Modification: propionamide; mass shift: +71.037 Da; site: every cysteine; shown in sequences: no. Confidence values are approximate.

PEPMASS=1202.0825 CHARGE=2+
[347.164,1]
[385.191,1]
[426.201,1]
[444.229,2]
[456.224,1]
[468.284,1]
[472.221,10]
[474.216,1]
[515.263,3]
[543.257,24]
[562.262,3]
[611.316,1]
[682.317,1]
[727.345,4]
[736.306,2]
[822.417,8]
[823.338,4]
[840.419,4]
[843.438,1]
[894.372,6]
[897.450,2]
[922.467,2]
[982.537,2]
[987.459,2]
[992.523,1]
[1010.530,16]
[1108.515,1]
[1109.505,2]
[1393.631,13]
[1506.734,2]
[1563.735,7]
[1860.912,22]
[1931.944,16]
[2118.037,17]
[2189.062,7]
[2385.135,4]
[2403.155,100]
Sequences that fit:
1) DVAWAPSIGLPTSTIASCSQDGR | 0.99
Modifications: only the fixed ones; Intensity explained: 93%; Bonds covered: 14 of 22; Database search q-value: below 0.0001; From protein: Protein SEC13 homolog (SEC13, P55735); Location: 217-239; Taxon: Homo sapiens; Measured neutral mass: 2402.150 Da; Residues whose order the peaks leave open: D1-V2, P6-S7, P11-S13, T14-I15, S19-Q20, D21-R23
Annotation: 347.16 -> y3; 468.28 -> internal-PSIGL; 472.22 -> b4; 515.26 -> a5; 543.26 -> b5; 562.26 -> y5; 727.35 -> b7; 736.31 -> y6; 822.42 -> b8-H2O; 823.34 -> y7; 840.42 -> b8; 894.37 -> y8; 897.45 -> b9; 982.54 -> a10; 992.52 -> b10-H2O; 1010.53 -> b10; 1108.52 -> y10; 1393.63 -> y13; 1506.73 -> y14; 1563.74 -> y15; 1860.91 -> y18; 1931.94 -> y19; 2118.04 -> y20; 2189.06 -> y21; 2403.16 -> prec

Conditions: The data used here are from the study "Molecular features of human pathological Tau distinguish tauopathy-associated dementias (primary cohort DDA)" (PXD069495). The sample originates from Homo sapiens. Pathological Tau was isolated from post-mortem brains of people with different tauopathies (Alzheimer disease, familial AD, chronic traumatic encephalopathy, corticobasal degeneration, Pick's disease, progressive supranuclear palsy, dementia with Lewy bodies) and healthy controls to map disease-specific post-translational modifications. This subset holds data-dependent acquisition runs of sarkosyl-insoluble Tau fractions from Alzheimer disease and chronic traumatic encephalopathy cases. Conditions of this sample: material: cerebral cortex; clinical group: chronic traumatic encephalopathy; extract: sarkosyl-insoluble fraction. Protein cleavage by trypsin. Measured on timsTOF Pro.